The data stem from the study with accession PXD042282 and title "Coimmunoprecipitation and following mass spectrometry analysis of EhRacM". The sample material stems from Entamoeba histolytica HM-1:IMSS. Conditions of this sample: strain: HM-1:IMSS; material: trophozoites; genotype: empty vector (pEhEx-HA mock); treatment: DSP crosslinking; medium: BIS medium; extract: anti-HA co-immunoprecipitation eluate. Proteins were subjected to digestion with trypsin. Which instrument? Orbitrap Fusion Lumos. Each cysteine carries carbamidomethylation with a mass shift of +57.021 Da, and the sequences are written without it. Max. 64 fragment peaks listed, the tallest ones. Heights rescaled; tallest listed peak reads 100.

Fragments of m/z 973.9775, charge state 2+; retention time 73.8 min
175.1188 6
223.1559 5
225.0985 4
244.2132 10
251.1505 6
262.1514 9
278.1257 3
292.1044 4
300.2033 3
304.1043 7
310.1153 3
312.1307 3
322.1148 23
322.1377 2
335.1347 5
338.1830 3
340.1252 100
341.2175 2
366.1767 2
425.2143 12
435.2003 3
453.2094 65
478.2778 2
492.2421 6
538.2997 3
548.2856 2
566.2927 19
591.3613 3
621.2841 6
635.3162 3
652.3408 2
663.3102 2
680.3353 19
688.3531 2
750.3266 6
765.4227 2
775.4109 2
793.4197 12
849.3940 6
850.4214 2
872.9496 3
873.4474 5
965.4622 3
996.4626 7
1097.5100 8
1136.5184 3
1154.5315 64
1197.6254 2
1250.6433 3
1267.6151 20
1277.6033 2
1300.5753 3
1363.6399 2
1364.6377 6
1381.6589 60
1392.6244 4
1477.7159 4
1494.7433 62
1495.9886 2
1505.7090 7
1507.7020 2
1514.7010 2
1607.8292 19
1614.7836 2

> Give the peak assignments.
340.1252: b_3 | 453.2094: b_4 | 1154.5315: y_10 | 1494.7433: y_13 | 1381.6589: y_12 | 322.1148: b_3-H2O | 1267.6151: y_11 | 566.2927: b_5 | 680.3353: b_6 | 1607.8292: y_14 | 793.4197: b_7 | 425.2143: a_4 | 262.1514: y_2 | 1097.5100: y_9 | 996.4626: y_8 | 492.2421: y_4 | 621.2841: y_5 | 251.1505: int. HI | 175.1188: y_1 | 1364.6377: y_12-NH3 | 750.3266: y_6 | 849.3940: y_7 | 873.4474: y_15++ iso1 | 223.1559: int. HI-CO | 225.0985: int. SH | 1477.7159: y_13-NH3 | 435.2003: b_4-H2O | 872.9496: y_15++ | 538.2997: a_5 | 965.4622: p-NH3++ | 1136.5184: y_10-H2O | 312.1307: a_3 | 338.1830: int. SHI | 548.2856: b_5-H2O | 663.3102: b_6-NH3 | 765.4227: a_7 | 652.3408: a_6 | 478.2778: int. HIIN | 775.4109: b_7-H2O | 341.2175: int. IIN | 1363.6399: y_12-H2O | 1197.6254: b_11

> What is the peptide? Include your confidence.
DSHIINIGTFVEETESR (confidence 99%)

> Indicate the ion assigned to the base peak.
The ion b_3 accounts for m/z 340.1252: the first 3 residues (DSH), charge 1+.

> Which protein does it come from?
F-actin-capping protein subunit beta (EHI_005020, C4M096), residues 210 to 226 (not unique: other genes encoding it, 1).

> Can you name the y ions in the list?
y1, y2, y4, y5, y6, y7, y8, y9, y10, y11, y12, y13, y14 and y15.

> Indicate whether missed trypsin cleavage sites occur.
None.